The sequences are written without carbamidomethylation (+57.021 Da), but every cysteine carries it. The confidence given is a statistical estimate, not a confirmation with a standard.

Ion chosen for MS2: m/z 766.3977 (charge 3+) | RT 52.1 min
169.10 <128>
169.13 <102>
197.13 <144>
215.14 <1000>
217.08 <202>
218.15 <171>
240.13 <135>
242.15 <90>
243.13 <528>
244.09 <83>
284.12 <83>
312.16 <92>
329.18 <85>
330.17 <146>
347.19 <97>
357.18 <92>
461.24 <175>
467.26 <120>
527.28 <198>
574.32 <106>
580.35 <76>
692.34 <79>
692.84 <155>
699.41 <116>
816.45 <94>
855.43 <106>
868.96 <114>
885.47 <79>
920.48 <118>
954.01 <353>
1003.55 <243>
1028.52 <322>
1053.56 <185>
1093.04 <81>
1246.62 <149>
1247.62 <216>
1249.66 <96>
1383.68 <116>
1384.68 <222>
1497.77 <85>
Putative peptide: LESELQTLHSDLDELLNEAK
How sure: 90%
PTMs: none
Calculated monoisotopic mass: 2296.1434 Da
Intensity explained: 52%
Backbone bonds with an ion: 9 of 19
Measured neutral mass: 2296.171 Da
Order taken from the database: L1-E2, E4-L8, S10-D13, E14-L15, A19-K20
Fragment annotation:
y2	218.15
y3	347.19
y4	461.24
y5	574.32
y7	816.45
y11	1246.62
y12	1383.68
y12++	692.34
b2	243.13
b3	330.17
y3-H2O	329.18
b3-H2O	312.16
a2	215.14
ES internal	217.08
LQ internal	242.15
NE internal	244.09
LNE internal	357.18
y11 iso1	1247.62

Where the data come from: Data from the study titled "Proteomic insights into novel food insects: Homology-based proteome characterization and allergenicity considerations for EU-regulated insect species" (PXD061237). The sample was digested using trypsin. These spectra were measured on Q Exactive HF.